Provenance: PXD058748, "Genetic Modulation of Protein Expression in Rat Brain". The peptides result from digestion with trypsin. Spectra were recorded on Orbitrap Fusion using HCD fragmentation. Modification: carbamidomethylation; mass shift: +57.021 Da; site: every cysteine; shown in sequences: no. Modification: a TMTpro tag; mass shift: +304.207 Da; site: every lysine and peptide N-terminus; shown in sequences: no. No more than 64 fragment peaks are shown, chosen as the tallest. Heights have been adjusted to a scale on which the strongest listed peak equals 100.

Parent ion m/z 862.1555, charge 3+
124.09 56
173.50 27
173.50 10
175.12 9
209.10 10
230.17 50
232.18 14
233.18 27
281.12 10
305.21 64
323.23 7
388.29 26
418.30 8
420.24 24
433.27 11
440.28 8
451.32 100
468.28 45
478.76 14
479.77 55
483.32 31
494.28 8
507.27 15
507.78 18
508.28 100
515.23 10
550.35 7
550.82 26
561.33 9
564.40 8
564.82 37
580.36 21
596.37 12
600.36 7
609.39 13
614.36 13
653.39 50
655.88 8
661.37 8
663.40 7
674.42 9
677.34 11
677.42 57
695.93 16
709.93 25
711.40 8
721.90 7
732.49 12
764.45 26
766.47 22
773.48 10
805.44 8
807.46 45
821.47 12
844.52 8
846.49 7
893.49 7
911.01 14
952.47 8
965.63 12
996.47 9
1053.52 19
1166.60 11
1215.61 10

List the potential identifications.
#1 DLKPENILCESPEK (prob. 0.99)

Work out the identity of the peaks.
cleaved tag 305.21
b1 420.24
y1 451.32
b3^2+ 483.32
y2 580.36
b5^2+ 596.37
b6^2+ 653.39
y3 677.42
b7^2+ 709.93
y4 764.45
b8^2+ 766.47
b9^2+ 846.49
y5 893.49
b10^2+ 911.01
b3 965.63
y6 1053.52
y7 1166.60